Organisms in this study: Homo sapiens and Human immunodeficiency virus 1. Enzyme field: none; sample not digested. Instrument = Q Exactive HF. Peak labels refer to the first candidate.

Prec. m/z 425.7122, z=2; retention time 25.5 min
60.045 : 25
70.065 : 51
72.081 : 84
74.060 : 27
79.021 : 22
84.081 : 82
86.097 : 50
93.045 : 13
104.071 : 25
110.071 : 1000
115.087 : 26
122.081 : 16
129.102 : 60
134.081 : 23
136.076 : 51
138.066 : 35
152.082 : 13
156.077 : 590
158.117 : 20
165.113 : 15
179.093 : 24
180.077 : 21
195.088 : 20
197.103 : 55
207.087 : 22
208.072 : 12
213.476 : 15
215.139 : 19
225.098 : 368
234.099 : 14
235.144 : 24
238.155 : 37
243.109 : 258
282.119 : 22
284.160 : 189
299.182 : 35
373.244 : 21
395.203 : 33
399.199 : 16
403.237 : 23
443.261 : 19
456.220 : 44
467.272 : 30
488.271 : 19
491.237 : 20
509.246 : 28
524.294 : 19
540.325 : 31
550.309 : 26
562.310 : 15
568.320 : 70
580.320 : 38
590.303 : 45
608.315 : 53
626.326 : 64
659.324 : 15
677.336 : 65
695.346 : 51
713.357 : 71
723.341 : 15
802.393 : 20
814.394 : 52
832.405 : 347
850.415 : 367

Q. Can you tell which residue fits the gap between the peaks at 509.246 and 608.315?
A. Measured gap 99.069 versus residue mass 99.068: a match to valine (V).

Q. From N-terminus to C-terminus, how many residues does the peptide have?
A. Peptide length = 9 residues.

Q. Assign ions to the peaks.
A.
Imm-S: 60.045
Imm-V: 72.081
Imm-L/I: 86.097
Imm-H: 110.071
y1-H2O: 138.066
y1: 156.077
a2: 197.103
b2-H2O: 207.087
b2: 225.098
y2: 243.109
b3: 282.119
b4: 395.203
y4: 399.199
y5: 456.220
b6-H2O: 491.237
b6: 509.246
a7: 580.320
b7-H2O: 590.303
b7: 608.315
y7: 626.326
b8-H2O: 677.336
b8: 695.346
y8: 713.357
parent: 850.415

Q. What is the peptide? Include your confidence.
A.
1. HSGLGGVSH (near certain)

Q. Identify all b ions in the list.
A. b2, b3, b4, b6, b7 and b8.

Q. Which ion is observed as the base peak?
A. At m/z 110.071 the ion is Imm-H, which denotes the immonium ion of histidine.

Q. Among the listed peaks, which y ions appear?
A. y1, y2, y4, y5, y7 and y8.

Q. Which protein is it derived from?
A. Transcription factor 20 (TCF20, Q9UGU0, Homo sapiens), residues 143 to 151.